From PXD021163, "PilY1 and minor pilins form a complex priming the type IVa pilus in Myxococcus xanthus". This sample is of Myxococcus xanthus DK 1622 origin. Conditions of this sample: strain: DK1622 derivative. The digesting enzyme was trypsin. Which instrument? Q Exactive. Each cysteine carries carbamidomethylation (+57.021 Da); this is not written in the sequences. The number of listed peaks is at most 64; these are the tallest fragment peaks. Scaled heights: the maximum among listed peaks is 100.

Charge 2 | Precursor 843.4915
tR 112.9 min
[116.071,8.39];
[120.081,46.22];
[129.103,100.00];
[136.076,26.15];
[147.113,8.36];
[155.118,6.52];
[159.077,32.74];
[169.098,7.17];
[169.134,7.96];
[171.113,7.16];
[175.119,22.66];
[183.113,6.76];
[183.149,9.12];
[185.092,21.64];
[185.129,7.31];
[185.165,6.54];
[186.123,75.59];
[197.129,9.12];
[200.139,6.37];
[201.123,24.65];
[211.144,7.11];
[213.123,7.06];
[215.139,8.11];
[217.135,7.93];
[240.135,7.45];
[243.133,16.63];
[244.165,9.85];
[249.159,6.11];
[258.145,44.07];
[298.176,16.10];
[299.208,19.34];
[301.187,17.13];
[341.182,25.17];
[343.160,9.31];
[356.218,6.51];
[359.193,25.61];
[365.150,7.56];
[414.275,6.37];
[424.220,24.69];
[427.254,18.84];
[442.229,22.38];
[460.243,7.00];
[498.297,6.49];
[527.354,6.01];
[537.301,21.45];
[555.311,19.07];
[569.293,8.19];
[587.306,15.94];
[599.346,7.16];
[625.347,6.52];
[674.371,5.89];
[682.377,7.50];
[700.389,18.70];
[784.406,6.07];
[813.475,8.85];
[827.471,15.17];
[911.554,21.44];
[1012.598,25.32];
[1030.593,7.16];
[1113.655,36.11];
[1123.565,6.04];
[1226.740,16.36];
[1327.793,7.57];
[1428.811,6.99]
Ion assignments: 116.071 (y1), 244.165 (y2), 301.187 (y3), 414.275 (y4), 527.354 (y5), 911.554 (y9), 1012.598 (y10), 1113.655 (y11), 1226.740 (y12), 1327.793 (y13), 1428.811 (y14), 159.077 (b2), 258.145 (b3), 359.193 (b4), 460.243 (b5), 674.371 (b7), 1030.593 (b11), 498.297 (y10-17^2+), 240.135 (b3-18), 341.182 (b4-18), 442.229 (b5-18), 555.311 (b6-18), 299.208 (internal-LGK), 356.218 (internal-LEL), 427.254 (internal-ALEL)
Peptide: TGVTTLTTAALELLGKP
Confidence: high
Also possible: nothing close
Modified residues: none
Chemical formula: C75H132N18O25
Explained intensity: 39%
Bonds covered: 13 of 16
Organism: Myxococcus xanthus
Observed mass: 1684.968 Da